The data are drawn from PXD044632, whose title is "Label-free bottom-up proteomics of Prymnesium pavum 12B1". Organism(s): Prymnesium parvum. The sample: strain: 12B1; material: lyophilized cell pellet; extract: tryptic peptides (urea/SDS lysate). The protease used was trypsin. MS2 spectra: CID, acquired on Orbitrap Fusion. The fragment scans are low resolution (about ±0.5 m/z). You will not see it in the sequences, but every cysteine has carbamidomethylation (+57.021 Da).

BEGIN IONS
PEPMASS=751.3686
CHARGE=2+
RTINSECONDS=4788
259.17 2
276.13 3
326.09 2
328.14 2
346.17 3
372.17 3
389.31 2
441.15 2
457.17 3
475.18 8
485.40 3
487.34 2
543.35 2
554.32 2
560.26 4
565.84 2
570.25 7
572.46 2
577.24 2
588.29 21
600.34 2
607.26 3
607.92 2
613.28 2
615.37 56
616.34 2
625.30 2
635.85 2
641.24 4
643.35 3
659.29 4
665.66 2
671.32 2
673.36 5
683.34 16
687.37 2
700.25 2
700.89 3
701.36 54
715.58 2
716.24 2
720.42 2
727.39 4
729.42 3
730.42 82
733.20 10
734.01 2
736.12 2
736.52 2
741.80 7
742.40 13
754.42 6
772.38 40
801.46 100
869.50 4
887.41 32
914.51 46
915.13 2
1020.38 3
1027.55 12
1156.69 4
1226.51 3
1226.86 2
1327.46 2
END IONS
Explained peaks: {"801.46": "y7", "730.42": "y6", "615.37": "y5", "701.36": "b6", "914.51": "y8", "772.38": "b7", "887.41": "b8", "588.29": "b5", "683.34": "b6-H2O", "742.40": "p-H2O++", "1027.55": "y9", "475.18": "b4", "570.25": "b5-H2O", "754.42": "b7-H2O", "673.36": "a6", "560.26": "a5", "869.50": "b8-H2O", "1156.69": "y10", "700.89": "y12++", "346.17": "b3", "457.17": "b4-H2O", "643.35": "y11++", "276.13": "y2", "1226.51": "b11", "372.17": "y3-NH3", "616.34": "y5 13C", "389.31": "y3", "259.17": "y2-NH3", "328.14": "b3-H2O"}
What it could be:
1) TDEELLADPELTR (0.99)
PTMs: none
Molecular formula: C63H104N16O26
Calculated mass: 1500.7308 Da
Share of listed intensity explained: 85%
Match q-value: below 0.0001
Source protein: aspartate--tRNA ligase (AB1Y20_009852, A0AB34K1K9)